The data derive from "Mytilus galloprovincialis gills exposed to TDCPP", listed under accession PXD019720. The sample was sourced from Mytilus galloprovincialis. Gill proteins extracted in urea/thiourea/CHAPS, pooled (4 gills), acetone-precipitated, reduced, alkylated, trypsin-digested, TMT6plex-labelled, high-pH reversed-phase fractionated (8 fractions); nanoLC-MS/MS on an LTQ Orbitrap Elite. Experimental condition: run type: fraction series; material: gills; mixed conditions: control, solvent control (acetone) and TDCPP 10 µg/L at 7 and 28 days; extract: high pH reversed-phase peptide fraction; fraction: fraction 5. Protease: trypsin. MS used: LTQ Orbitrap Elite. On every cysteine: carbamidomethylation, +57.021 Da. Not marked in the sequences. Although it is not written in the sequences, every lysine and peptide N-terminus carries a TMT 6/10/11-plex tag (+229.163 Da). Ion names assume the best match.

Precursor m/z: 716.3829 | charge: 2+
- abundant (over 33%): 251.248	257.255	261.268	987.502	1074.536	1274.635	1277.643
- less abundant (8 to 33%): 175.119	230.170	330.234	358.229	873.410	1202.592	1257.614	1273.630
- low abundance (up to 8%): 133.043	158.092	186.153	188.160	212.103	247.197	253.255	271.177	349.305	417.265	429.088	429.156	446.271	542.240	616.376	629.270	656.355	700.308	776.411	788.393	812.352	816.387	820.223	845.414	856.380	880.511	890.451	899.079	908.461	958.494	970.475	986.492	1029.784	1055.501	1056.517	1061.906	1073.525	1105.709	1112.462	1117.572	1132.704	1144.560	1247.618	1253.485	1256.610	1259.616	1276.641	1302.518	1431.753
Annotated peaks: 175.119 -> y1 | 446.271 -> y4 | 616.376 -> y6 | 776.411 -> y7 | 890.451 -> y8 | 987.502 -> y9 | 1074.536 -> y10 | 358.229 -> b1 | 656.355 -> b4 | 816.387 -> b5 | 873.410 -> b6 | 986.492 -> b7 | 1073.525 -> b8 | 1144.560 -> b9 | 158.092 -> y1-NH3 | 271.177 -> y2-NH3 | 970.475 -> y9-NH3 | 856.380 -> b6-NH3 | 330.234 -> a1 | 417.265 -> a2 | 788.393 -> a5 | 845.414 -> a6 | 958.494 -> a7 | 1431.753 -> precursor | 429.156 -> PNCG internal | 542.240 -> PNCGL internal | 629.270 -> PNCGLS internal | 133.043 -> immonium C(cam) | 230.170 -> cleaved tag
Top candidate: QSPNCGLSAIR
Posterior probability: 99%
Not ruled out: none
PTMs: only the fixed ones | Molecular formula: C56[13C]4H103N18[15N]O19S | Monoisotopic mass: 1430.7503 Da | Error: +0.7 ppm | Intensity explained: 39% | Cleavages seen: 10 of 10 | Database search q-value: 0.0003 | From protein: Uncharacterized protein (MGAL_10B025309, A0A8B6GM70) | Location: 72-82 | Precursor neutral mass: 1430.751 Da | Stretches of unproven order: none